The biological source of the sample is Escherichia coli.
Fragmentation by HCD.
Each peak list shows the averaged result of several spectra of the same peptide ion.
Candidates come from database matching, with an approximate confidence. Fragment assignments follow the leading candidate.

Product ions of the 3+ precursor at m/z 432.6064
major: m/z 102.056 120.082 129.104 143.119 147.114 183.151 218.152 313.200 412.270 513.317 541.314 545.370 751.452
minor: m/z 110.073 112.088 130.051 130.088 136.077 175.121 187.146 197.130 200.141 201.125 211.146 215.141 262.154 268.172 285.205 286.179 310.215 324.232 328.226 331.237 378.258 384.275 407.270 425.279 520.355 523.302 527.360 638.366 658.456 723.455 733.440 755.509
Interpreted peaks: y1 (147.114), y2 (218.152), y3 (331.237), y5 (545.370), y6 (658.456), y7 (755.509), y7^2 (378.258), b2 (313.200), b3 (412.270), b4 (541.314), b5 (638.366), b6 (751.452), y1-H2O (129.104), y1-NH3 (130.088), y2-H2O (200.141), y2-NH3 (201.125), y5-H2O (527.360), b4-H2O (523.302), b4-H2O^2 (262.154), b6-H2O (733.440), a2 (285.205), a3 (384.275), a4 (513.317), a6 (723.455), internal-PL-CO (183.151), internal-IT-CO (187.146), internal-IT-H2O (197.130), internal-PL (211.146), internal-IT (215.141), internal-TLA-H2O (268.172), internal-TLA (286.179), internal-LIT-H2O (310.215), internal-PLI (324.232), internal-LIT (328.226), internal-PLIT (425.279), immonium E (102.056), immonium R-NH3 (112.088)
Possible peptides:
* (+57.02)-RVVEPLITLAK (prob. 99%)
Theoretical neutral mass: 1294.7973 Da | Matched intensity: 88% | Organism: Escherichia coli